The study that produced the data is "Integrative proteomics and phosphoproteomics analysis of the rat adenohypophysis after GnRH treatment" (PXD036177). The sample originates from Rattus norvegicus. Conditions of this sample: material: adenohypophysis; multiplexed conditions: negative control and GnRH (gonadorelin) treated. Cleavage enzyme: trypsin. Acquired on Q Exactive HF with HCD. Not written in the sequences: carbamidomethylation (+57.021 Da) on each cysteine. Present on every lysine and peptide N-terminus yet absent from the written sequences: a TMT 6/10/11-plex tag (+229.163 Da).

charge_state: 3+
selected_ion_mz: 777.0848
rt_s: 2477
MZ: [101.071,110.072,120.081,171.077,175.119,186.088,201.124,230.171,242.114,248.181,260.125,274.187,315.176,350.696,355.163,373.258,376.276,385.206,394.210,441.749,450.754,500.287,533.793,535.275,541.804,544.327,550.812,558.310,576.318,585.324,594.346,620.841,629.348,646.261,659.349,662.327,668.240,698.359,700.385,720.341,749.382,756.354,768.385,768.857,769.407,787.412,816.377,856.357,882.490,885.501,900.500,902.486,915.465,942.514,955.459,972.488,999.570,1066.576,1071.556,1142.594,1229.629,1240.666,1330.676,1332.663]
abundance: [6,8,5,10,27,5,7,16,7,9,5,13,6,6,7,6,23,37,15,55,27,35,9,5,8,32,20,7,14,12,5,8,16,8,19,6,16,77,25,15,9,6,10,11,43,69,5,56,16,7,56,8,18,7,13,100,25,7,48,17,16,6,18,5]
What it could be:
#1 QEAAASLVTSAVGQQN[Deamidated]GNVVR 0.60
#2 QEAAASLVTSAVGQ[Deamidated]QNGNVVR 0.35
The fragments leave the site open.
Precursor neutral mass: 2328.233 Da
Peak identities for the first candidate:
175.12,y1
274.19,y2
373.26,y3
544.33,y5
659.35,y6
394.21,y7(2+)
915.47,y8
972.49,y9
1071.56,y10
1142.59,y11
1229.63,y12
1330.68,y13
558.31,b3
629.35,b4
700.39,b5
787.41,b6
900.50,b7
999.57,b8
955.46,y9-NH3
769.41,b6-H2O
882.49,b7-H2O
1240.67,b11-H2O
186.09,int GQ
201.12,int SL
242.11,int TSA-H2O
260.13,int TSA
101.07,Q immonium
230.17,cleaved tag